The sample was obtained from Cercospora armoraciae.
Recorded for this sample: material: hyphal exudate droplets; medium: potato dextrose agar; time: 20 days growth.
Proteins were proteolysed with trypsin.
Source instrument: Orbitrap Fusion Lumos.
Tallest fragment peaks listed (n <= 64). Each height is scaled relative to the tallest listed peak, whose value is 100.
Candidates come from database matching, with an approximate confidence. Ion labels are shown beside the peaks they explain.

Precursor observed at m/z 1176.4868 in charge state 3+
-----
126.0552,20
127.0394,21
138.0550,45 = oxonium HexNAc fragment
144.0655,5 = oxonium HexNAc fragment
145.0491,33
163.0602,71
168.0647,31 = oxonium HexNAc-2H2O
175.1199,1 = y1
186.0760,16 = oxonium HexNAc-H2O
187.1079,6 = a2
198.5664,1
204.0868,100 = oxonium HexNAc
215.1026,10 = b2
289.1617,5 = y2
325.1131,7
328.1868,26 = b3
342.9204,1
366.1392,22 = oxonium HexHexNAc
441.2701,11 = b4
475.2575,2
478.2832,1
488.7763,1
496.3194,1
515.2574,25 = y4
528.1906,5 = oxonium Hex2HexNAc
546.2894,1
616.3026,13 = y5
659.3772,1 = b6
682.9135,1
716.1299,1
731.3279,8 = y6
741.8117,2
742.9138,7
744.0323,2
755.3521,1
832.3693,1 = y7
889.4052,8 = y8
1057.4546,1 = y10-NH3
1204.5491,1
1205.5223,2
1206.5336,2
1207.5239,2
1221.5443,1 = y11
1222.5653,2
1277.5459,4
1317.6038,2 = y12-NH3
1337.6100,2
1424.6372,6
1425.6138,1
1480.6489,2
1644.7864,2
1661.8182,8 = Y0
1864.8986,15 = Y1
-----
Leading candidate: DVIIFAN(HexNAc2Hex9)GTDTPENR selected as M+1, high
Chemical formula: C141H228N22O81 | Calculated mass: 3525.4398 Da | Explained intensity: 65%